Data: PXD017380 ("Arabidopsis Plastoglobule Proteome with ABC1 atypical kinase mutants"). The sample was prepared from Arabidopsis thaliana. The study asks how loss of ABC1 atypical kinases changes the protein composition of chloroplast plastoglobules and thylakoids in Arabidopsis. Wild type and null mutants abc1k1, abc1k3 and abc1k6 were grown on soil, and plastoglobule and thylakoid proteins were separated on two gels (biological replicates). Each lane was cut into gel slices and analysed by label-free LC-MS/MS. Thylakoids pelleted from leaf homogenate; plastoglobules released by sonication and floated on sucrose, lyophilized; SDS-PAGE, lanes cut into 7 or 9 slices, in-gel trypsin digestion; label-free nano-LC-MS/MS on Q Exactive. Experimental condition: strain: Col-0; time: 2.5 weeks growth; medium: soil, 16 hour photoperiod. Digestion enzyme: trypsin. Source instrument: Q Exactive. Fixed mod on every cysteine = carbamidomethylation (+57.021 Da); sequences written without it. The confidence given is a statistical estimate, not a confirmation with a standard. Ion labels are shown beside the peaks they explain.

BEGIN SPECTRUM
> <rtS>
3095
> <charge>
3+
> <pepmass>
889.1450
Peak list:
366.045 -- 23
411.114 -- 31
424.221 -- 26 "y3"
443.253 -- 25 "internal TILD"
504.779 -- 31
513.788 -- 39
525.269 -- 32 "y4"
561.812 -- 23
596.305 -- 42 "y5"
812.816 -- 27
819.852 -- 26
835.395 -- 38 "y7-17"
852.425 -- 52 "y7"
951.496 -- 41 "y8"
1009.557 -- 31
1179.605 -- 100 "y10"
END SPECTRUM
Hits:
* AYPLADSQLSITILDLVQQATNYK, high, 90%
Calculated monoisotopic mass: 2664.4010 Da; Order not fixed by the main ion series: A1-L14, D15-L16, N22-K24